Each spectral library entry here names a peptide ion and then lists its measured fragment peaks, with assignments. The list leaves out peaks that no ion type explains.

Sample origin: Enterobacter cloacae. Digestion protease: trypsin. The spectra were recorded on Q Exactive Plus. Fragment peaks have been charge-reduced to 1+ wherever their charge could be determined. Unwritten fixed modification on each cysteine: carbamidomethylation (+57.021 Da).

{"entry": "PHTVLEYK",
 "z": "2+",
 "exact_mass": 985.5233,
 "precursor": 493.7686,
 "peaks": [[70.066, 81, "immonium P"], [72.082, 61, "immonium V"], [74.061, 15, "immonium T"], [84.045, 16, "immonium E-H2O"], [84.082, 64, "immonium K-NH3"], [86.097, 77, "immonium L/I"], [102.056, 10, "immonium E"], [110.072, 53, "immonium H"], [129.103, 100, "y1-H2O"], [130.087, 34, "y1-NH3"], [136.076, 48, "immonium Y"], [147.113, 51, "y1"], [201.124, 9, "internal TV"], [207.125, 13, "a2"], [235.120, 83, "b2"], [243.134, 7, "internal LE"], [310.177, 56, "y2"], [439.217, 7, "y3"], [443.251, 15, "internal TVLE"], [552.306, 8, "y4"], [651.376, 7, "y5"], [659.353, 7, "b6-H2O"], [752.421, 37, "y6"], [871.471, 33, "y7-H2O"], [889.480, 39, "y7"]]}
Match confidence: 0.99

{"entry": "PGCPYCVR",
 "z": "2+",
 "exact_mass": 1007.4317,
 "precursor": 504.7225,
 "peaks": [[70.066, 70, "immonium P"], [72.082, 9, "immonium V"], [127.087, 19, "a2"], [133.043, 29, "immonium C(cam)"], [136.076, 5, "immonium Y"], [155.082, 26, "b2"], [175.119, 19, "y1"], [274.188, 4, "y2"], [287.118, 22, "a3"], [315.113, 28, "b3"], [434.219, 5, "y3"], [597.281, 8, "y4"], [677.310, 5, "y5-NH3"], [694.335, 100, "y5"], [854.368, 26, "y6"], [911.385, 45, "y7"]]}
Match confidence: 0.99